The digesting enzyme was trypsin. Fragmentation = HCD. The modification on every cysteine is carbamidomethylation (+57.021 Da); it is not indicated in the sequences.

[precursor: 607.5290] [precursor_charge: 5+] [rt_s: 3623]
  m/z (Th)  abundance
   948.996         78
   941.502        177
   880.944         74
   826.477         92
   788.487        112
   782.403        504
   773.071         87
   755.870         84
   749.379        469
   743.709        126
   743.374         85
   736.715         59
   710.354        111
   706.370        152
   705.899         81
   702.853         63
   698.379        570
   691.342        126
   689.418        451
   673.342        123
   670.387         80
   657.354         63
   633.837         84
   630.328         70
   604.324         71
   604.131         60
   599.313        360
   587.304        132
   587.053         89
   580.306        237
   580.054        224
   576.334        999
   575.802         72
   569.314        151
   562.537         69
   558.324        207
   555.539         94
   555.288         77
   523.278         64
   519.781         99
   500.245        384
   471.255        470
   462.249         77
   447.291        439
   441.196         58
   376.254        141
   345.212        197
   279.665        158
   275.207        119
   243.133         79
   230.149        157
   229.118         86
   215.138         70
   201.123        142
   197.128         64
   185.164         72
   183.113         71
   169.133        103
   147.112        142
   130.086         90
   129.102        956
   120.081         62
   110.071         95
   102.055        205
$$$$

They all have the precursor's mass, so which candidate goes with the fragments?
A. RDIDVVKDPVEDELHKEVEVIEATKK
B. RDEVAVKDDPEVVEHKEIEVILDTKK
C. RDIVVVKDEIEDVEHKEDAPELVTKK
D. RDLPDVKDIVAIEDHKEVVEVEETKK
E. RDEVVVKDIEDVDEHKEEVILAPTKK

A, i.e. RDIDVVKDPVEDELHKEVEVIEATKK. Totals of matched b and y ions: 27 for A, 5 for B, 6 for C, 4 for D and 10 for E.

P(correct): 99%
Peak assignments: 576.33 y5, 129.10 y1-18, 698.38 b6, 782.40 b20^3+, 471.26 b8^2+, 749.38 b19^3+, 689.42 y6, 447.29 y4, 500.25 b4, 599.31 b5, 558.32 y5-18, 102.06 imm. E, 345.21 y6^2+, 941.50 b8, 279.67 y5-18^2+, 230.15 int. TK, 706.37 b18^3+, 569.31 b10^2+, 147.11 y1, 201.12 int. DI-28, 376.25 y3, 673.34 b17^3+, 275.21 y2, 788.49 y7, 169.13 int. PV-28, 519.78 b9^2+, 110.07 imm. H, 826.48 b7, 130.09 y1-17, 229.12 int. DI, 633.84 b11^2+, 755.87 b13^2+, 705.90 y12^2+, 670.39 a6, 243.13 int. EL, 949.00 y16^2+, 462.25 b8-18^2+, 880.94 b15^2+, 215.14 int. EL-28, 630.33 b16^3+, 197.13 int. PV, 736.72 y19^3+, 441.20 int. DPVE